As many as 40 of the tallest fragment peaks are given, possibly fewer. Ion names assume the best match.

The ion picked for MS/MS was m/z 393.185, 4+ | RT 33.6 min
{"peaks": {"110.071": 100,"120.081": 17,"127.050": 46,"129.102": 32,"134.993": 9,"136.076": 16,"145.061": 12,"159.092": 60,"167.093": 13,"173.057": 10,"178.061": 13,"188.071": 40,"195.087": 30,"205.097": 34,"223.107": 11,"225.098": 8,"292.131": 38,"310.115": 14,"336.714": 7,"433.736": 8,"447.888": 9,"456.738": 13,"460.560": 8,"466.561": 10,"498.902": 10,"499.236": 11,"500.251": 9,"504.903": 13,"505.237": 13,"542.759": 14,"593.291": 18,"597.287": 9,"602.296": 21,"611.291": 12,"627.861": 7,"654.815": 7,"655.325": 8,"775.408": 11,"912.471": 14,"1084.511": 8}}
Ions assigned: y1 +W 205.10; y2 +S 292.13; y7++ 433.74; y10++ +SYS 602.30; y12+++ +GH 466.56; y13+++ +D 504.90; b2 +GD 173.06; y10-H2O++ 593.29; a2 145.06; int GH-CO 167.09; int GH 195.09; int HS 225.10; int DGH 310.12; H immonium 110.07; Y immonium 136.08; W immonium 159.09; y13+++ 13C 505.24
Interpretation: GDGHSYSPRAIHSW (90%)
Formula: C69H96N22O21 | Share of listed intensity explained: 57% | Bonds covered: 6 of 13 | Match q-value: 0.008 | Taxon: Homo sapiens | Residues the ladder does not order: G3-H4, S5-S7, P8-H12

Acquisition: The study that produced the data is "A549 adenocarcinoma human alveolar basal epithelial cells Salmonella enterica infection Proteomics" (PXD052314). The study covers Escherichia coli and Homo sapiens. Sample conditions: strain: A549; material: cells. The experiment did not involve protease digestion of the sample. How were the spectra acquired? On Orbitrap Exploris 480, using HCD.